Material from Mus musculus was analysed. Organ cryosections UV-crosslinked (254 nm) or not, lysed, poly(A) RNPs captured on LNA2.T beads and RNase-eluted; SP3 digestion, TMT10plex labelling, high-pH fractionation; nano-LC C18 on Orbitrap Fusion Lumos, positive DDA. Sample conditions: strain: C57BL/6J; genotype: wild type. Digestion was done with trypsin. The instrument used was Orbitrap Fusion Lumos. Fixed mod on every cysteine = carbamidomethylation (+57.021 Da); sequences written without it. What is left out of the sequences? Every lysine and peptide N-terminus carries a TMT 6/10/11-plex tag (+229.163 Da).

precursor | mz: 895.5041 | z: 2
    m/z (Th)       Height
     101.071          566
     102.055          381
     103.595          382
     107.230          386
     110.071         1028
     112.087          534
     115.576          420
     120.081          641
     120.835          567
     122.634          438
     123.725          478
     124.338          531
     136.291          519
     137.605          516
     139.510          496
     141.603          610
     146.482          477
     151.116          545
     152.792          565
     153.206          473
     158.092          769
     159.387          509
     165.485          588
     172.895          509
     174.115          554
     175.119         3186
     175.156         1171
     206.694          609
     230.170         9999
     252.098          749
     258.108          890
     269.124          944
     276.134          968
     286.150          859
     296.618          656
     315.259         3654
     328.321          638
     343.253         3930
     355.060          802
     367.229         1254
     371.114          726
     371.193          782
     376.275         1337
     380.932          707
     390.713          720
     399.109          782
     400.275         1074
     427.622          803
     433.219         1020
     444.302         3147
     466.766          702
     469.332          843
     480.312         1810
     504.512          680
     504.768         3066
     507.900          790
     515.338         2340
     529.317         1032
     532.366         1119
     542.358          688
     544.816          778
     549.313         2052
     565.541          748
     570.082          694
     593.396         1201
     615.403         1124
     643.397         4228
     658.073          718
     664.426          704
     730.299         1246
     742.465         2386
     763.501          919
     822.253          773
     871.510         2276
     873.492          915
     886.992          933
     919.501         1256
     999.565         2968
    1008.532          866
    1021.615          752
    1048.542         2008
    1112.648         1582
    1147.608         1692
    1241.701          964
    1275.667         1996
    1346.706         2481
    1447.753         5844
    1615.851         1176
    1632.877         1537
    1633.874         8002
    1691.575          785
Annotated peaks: 101.071 imm. Q; 102.055 imm. E; 112.087 imm. R-NH3; 120.081 imm. F; 158.092 y1-NH3; 175.119 y1; 230.170 tag ion; 258.108 EQ internal; 276.134 FQ internal; 286.150 y2-NH3; 315.259 a1; 343.253 b1; 371.193 EQL internal; 433.219 y3-NH3; 444.302 b2; 515.338 b3; 549.313 y4; 615.403 a4; 643.397 b4; 742.465 b5; 871.510 b6; 886.992 p-NH3++; 919.501 y7; 999.565 b7; 1048.542 y8; 1112.648 b8; 1147.608 y9; 1241.701 b9; 1275.667 y10; 1346.706 y11; 1447.753 y12
Best match: LTAQVEQLEVFQR (high)
Mods: only the fixed ones; Molecular formula: C77[13C]4H133N20[15N]O24; Share of listed intensity explained: 55%; Source protein: Nuclear mitotic apparatus protein 1 (Numa1, F6ZQA3); Protein positions: 162-174; Order not fixed by the main ion series: V10-Q12